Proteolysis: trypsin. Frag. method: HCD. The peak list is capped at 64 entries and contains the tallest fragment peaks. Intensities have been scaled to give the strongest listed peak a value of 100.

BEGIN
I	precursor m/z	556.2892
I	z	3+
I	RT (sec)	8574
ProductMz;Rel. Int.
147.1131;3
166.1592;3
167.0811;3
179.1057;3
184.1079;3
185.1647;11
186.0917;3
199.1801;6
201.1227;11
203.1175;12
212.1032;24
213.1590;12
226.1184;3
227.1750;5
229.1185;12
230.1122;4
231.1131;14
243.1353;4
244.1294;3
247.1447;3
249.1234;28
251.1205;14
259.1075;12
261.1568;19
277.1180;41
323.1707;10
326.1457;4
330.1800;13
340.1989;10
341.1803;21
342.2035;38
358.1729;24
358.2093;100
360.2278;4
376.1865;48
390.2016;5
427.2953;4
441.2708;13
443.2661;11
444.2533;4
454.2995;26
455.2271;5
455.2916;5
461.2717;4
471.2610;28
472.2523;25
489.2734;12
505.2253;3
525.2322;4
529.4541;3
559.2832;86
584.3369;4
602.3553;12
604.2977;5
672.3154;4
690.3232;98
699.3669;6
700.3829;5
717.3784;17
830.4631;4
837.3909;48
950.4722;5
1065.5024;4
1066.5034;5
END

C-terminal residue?
Residue: lysine (K).

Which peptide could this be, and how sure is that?
EFVLLDLFMSNPNK
Probability: 99%

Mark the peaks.
ion	m/z
y3	358.2093
y6	690.3232
y5	559.2832
y7	837.3909
b3	376.1865
b2	277.1180
internal LLD	342.2035
a2	249.1234
b4-H2O	471.2610
y4	472.2523
b3-H2O	358.1729
internal NP	212.1032
y3-NH3	341.1803
y2	261.1568
b6	717.3784
internal VLLD	441.2708
b4	489.2734
internal LD	229.1185
b2-H2O	259.1075
b5	602.3553
internal VL	213.1590
internal LD-CO	201.1227
internal VL-CO	185.1647
y3-H2O	340.1989
internal LL-CO	199.1801
b6-H2O	699.3669
y8	950.4722
y4-NH3	455.2271
internal LL	227.1750
y9 isotope	1066.5034
y6-H2O	672.3154
y9	1065.5024
internal FVL	360.2278
b5-H2O	584.3369
internal NPN	326.1457
b7	830.4631
internal NP-CO	184.1079
y2-NH3	244.1294
internal FV	247.1447
y1	147.1131

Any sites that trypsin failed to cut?
No site was missed.

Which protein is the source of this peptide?
DNA-binding response regulator (B9G79_02500, A0A1Z3N4W0, Bdellovibrio bacteriovorus), residues 155 to 168; it is shared, with other genes numbering 2.

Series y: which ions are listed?
y1, y2, y3, y4, y5, y6, y7, y8 and y9.